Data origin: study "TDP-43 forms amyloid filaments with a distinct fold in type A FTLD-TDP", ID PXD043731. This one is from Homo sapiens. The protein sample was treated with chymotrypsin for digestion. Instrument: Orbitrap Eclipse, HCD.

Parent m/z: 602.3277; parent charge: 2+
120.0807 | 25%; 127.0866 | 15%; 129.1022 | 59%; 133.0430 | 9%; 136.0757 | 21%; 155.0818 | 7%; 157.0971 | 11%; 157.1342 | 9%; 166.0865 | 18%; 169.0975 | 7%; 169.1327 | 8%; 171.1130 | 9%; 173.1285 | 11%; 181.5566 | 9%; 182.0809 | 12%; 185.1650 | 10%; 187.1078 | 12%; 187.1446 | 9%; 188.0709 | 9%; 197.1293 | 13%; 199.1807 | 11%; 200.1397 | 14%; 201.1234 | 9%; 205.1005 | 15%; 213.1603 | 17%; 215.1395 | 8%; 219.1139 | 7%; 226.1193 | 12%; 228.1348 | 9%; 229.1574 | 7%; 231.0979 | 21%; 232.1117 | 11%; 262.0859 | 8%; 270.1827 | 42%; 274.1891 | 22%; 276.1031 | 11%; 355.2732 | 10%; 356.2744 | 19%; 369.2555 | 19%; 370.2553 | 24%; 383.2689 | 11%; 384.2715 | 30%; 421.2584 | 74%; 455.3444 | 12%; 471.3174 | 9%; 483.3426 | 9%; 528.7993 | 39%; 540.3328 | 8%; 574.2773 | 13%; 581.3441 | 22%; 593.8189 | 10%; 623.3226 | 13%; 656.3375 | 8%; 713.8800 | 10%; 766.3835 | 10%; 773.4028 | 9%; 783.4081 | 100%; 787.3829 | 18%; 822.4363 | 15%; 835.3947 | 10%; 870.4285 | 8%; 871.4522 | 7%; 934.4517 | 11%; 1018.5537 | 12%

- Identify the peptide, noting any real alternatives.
  RLVPDSDVRF
How sure: 0.99
Could also be: -

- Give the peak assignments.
  120.0807	immonium F
166.0865	y1
369.2555	b3
421.2584	y3
581.3441	b5
593.8189	precursor-NH3 2+
623.3226	y5
766.3835	b7-NH3
783.4081	b7
835.3947	y7
934.4517	y8

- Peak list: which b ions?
  b3, b5 and b7.

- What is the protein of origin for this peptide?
  Hexokinase-1 (HK1, P19367), residues 433 to 442.

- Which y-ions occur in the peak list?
  y1, y3, y5, y7 and y8.